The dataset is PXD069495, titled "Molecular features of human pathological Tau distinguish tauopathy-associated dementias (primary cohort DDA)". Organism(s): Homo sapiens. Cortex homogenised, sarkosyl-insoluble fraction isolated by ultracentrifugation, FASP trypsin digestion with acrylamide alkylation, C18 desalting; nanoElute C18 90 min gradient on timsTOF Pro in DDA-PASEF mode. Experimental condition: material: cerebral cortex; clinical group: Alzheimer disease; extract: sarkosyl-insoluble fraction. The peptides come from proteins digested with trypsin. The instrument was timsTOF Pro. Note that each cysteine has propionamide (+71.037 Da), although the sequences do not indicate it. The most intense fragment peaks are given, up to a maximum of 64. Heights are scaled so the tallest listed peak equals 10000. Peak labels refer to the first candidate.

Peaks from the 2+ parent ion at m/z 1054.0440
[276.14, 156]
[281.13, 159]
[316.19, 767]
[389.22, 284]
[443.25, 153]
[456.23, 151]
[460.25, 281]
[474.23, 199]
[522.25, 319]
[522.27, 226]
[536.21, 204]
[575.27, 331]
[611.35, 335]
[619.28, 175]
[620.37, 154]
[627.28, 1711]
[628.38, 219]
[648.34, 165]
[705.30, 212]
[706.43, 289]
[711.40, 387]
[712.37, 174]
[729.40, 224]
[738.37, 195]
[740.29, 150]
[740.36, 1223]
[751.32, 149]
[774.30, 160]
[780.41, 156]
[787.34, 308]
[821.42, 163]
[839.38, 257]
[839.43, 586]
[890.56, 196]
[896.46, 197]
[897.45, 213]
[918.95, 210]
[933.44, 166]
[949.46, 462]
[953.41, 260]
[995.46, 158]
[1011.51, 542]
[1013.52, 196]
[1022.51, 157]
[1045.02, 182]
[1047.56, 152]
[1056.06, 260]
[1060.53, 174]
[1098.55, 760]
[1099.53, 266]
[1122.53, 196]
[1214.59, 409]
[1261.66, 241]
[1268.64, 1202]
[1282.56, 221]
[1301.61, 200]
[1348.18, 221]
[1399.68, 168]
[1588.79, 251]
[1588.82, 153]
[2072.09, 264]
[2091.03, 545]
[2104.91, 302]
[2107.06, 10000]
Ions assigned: 611.35 is y5+, 627.28 is b5+, 712.37 is a6+, 740.36 is b6+, 821.42 is b7-H2O+, 839.43 is b7+, 896.46 is b8+, 1011.51 is y9+, 1045.02 is precursor-H2O++, 1098.55 is y10+, 1268.64 is y12+
Best hit: [Gln->pyro-Glu]-QLLCDLVGISPSSEHDVLK [0.90]
Mods: cyclisation to pyroglutamate on the N-terminus
Formula: C92H151N23O31S
Precursor error: +3.2 ppm
Backbone bonds with an ion: 7 of 18
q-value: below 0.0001
Source protein: Alpha-aminoadipic semialdehyde synthase, mitochondrial (AASS, Q9UDR5)
Neutral mass: 2106.073 Da
Order not fixed by the main ion series: Q1-D5, P11-E14, H15-K19